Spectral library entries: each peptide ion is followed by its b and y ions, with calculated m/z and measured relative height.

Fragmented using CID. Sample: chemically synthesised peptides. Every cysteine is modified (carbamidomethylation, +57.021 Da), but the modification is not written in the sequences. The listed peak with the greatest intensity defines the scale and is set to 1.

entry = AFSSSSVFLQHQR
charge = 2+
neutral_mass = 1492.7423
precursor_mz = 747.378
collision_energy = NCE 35
m/z,Rel. Int.,annotation
303.178,0.11,y2
306.145,0.02,b3
414.727,0.02,y6(2+)
440.236,0.36,y3
464.262,0.01,y7(2+)
480.209,0.02,b5
507.778,0.04,y8(2+)
551.294,0.11,y9(2+)
567.241,0.02,b6
568.295,0.50,y4
594.810,0.18,y10(2+)
638.326,0.50,y11(2+)
666.309,0.03,b7
681.379,0.43,y5
711.860,0.10,y12(2+)
813.378,0.03,b8
828.448,1.00,y6
926.462,0.05,b9
927.516,0.30,y7
1014.548,0.29,y8
1054.520,0.05,b10
1101.580,0.15,y9
1188.612,0.08,y10
1191.579,0.17,b11
1275.644,0.11,y11
1319.638,0.08,b12

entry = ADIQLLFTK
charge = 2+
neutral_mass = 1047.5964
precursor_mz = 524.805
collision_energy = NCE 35
m/z,Rel. Int.,annotation
187.071,0.07,b2
248.160,0.18,y2
254.660,0.05,y4(2+)
300.155,0.20,b3
311.202,0.03,y5(2+)
375.231,0.03,y6(2+)
395.229,1.00,y3
428.214,0.20,b4
431.773,0.97,y7(2+)
489.287,0.15,y8(2+)
508.313,0.91,y4
541.298,0.31,b5
621.397,0.81,y5
654.382,0.80,b6
749.456,0.75,y6
801.451,0.21,b7
862.540,0.30,y7
902.498,0.12,b8
977.567,0.03,y8

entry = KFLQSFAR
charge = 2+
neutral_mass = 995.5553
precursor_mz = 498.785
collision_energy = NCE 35
m/z,Rel. Int.,annotation
175.119,0.05,y1
246.156,0.02,y2
259.160,0.08,b4(2+)
276.171,0.08,b2
361.203,0.02,y6(2+)
389.255,0.06,b3
393.224,0.06,y3
434.737,0.03,y7(2+)
480.257,0.27,y4
517.313,0.01,b4
604.345,0.02,b5
608.315,0.39,y5
721.399,0.84,y6
751.414,0.01,b6
822.451,0.04,b7
868.468,1.00,y7

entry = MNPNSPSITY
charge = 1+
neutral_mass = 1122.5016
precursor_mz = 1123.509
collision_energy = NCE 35
m/z,Rel. Int.,annotation
396.213,0.01,y3
544.218,0.04,b5
580.298,0.32,y5
667.330,0.07,y6
728.303,0.02,b7
781.373,0.01,y7
841.387,0.40,b8
878.425,1.00,y8
942.435,0.36,b9
992.468,0.03,y9

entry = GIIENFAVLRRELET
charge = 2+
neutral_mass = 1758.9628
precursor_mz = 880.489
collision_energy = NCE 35
m/z,Rel. Int.,annotation
284.197,0.01,b3
543.817,0.03,y9(2+)
617.351,0.05,y10(2+)
635.375,0.10,b11(2+)
647.336,0.10,y5
674.351,0.55,b6
699.896,0.34,b12(2+)
738.894,0.03,y12(2+)
745.388,0.02,b7
756.438,0.09,b13(2+)
795.436,0.04,y13(2+)
803.437,0.03,y6
820.960,1.00,b14(2+)
844.456,0.02,b8
851.978,0.02,y14(2+)
916.521,0.01,y7
957.540,0.01,b9
1086.627,0.02,y9
1113.641,0.08,b10
1269.743,0.01,b11

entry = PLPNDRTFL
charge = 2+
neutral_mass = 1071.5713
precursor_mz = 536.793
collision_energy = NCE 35
m/z,Rel. Int.,annotation
211.144,0.19,b2
431.725,0.70,y7(2+)
471.246,0.11,b8(2+)
488.267,0.06,y8(2+)
765.389,0.02,y6
862.442,1.00,y7

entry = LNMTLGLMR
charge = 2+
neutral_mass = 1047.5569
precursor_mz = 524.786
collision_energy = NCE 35
m/z,Rel. Int.,annotation
175.119,0.08,y1
228.134,0.45,b2
306.159,0.23,y2
345.702,0.04,y6(2+)
359.175,0.17,b3
411.222,0.15,y7(2+)
419.243,0.11,y3
460.222,0.21,b4
468.244,0.13,y8(2+)
476.265,1.00,y4
573.307,0.28,b5
589.349,0.66,y5
630.328,0.06,b6
690.397,0.70,y6
743.412,0.09,b7
821.437,1.00,y7
874.453,0.08,b8
935.480,0.09,y8

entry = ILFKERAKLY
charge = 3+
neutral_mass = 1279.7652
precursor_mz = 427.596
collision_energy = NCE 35
m/z,Rel. Int.,annotation
182.081,0.04,y1
227.175,0.05,b2
295.165,0.03,y2
325.703,0.01,y5(2+)
390.224,0.05,y6(2+)
454.272,0.05,y7(2+)
493.811,0.03,b8(2+)
494.297,0.02,y4
527.806,1.00,y8(2+)
550.353,0.05,b9(2+)
584.348,0.21,y9(2+)

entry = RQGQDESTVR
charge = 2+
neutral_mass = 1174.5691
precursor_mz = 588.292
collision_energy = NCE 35
m/z,Rel. Int.,annotation
175.119,0.43,y1
274.187,0.16,y2
285.167,0.04,b2
293.141,0.04,b5(2+)
296.158,0.06,y5(2+)
342.188,0.09,b3
353.672,0.06,y6(2+)
357.662,0.07,b6(2+)
375.235,0.07,y3
401.178,0.03,b7(2+)
417.701,0.07,y7(2+)
446.212,0.03,y8(2+)
462.267,1.00,y4
470.247,0.31,b4
501.236,0.16,b9(2+)
510.241,0.33,y9(2+)
585.274,0.07,b5
591.310,0.06,y5
706.337,0.20,y6
714.317,0.56,b6
801.349,0.23,b7
834.395,0.03,y7
891.417,0.37,y8
902.396,0.39,b8
1001.465,0.80,b9
1019.475,0.49,y9

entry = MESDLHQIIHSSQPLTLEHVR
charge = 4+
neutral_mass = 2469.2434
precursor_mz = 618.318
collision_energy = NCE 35
m/z,Rel. Int.,annotation
206.127,0.01,y3(2+)
261.090,0.10,b2
270.648,0.01,y4(2+)
274.187,0.03,y2
327.190,0.04,y5(2+)
348.122,0.01,b3
377.714,0.07,y6(2+)
402.197,0.02,b10(3+)
411.246,0.11,y3
421.179,0.02,b7(2+)
460.219,0.02,b12(3+)
463.149,0.06,b4
468.585,0.09,y12(3+)
477.721,0.02,b8(2+)
482.782,0.15,y8(2+)
502.905,0.09,b13(3+)
506.279,0.01,y13(3+)
534.263,0.02,b9(2+)
535.256,0.06,b14(3+)
540.289,0.21,y4
543.974,0.03,y14(3+)
546.812,0.03,y9(2+)
572.951,0.04,b15(3+)
576.233,0.03,b5
586.660,0.07,y15(3+)
590.328,0.05,y10(2+)
602.793,0.08,b10(2+)
606.633,0.19,b16(3+)
632.346,0.14,y16(3+)
633.844,0.10,y11(2+)
644.328,0.01,b17(3+)
646.309,0.03,b11(2+)
653.373,0.19,y5
670.041,0.23,y17(3+)
689.825,0.02,b12(2+)
702.373,0.22,y12(2+)
708.383,0.10,y18(3+)
713.292,0.03,b6
733.028,0.05,b19(3+)
737.394,1.00,y19(3+)
753.854,0.33,b13(2+)
754.421,0.85,y6
758.915,0.04,y13(2+)
766.051,0.05,b20(3+)
780.408,0.54,y20(3+)
802.380,0.05,b14(2+)
815.457,0.04,y14(2+)
841.351,0.02,b7
858.922,0.12,b15(2+)
867.505,0.02,y7
879.487,0.03,y15(2+)
909.446,0.07,b16(2+)
948.016,0.05,y16(2+)
954.435,0.04,b8
964.557,0.17,y8
965.988,0.10,b17(2+)
1030.510,0.04,b18(2+)
1067.519,0.03,b9